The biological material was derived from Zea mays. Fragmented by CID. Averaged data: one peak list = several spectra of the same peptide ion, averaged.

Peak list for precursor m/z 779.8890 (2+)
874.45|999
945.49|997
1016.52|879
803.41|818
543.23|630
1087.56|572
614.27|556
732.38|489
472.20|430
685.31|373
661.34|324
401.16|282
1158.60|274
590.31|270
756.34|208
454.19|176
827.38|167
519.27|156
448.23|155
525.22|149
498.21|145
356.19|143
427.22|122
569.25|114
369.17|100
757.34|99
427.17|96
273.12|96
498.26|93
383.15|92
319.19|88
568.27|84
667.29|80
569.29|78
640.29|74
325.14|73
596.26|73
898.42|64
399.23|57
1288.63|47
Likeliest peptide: AEAEAAAAAAAAAAETAK (99%)
Matched intensity: 88%
Bond coverage: 12 of 17
Residues the ladder does not order: A1-E4, T16-K18
Peak annotations:
319.19	y3
448.23	y4
519.27	y5
590.31	y6
661.34	y7
732.38	y8
803.41	y9
874.45	y10
945.49	y11
1016.52	y12
1087.56	y13
1158.60	y14
401.16	b4
472.20	b5
543.23	b6
614.27	b7
685.31	b8
756.34	b9
827.38	b10
898.42	b11
383.15	b4-H2O
454.19	b5-H2O
525.22	b6-H2O
596.26	b7-H2O
667.29	b8-H2O
757.34	b9 isotope